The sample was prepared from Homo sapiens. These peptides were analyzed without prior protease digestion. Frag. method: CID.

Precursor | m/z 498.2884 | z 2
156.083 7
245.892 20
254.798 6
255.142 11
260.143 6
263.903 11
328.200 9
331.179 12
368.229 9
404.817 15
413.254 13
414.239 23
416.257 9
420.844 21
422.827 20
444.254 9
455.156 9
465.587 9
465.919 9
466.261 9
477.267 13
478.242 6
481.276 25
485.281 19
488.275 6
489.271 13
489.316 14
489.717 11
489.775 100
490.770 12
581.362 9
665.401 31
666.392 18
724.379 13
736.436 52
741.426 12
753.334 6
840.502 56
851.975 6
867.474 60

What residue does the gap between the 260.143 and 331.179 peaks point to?
The spacing comes out at 71.036. That corresponds to alanine (A), residue mass 71.037.

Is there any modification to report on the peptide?
Negative.

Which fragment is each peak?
{"precursor-NH3^2": 489.775, "y8": 867.474, "b8": 840.502, "y7": 736.436, "y6": 665.401, "b7": 741.426, "b3": 331.179, "y2": 255.142, "y3": 368.229, "b2": 260.143}

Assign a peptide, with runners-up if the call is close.
  KMAPTVLVH 0.99

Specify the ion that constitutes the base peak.
The ion at m/z 489.775 is precursor-NH3^2, corresponding to the whole peptide after loss of ammonia.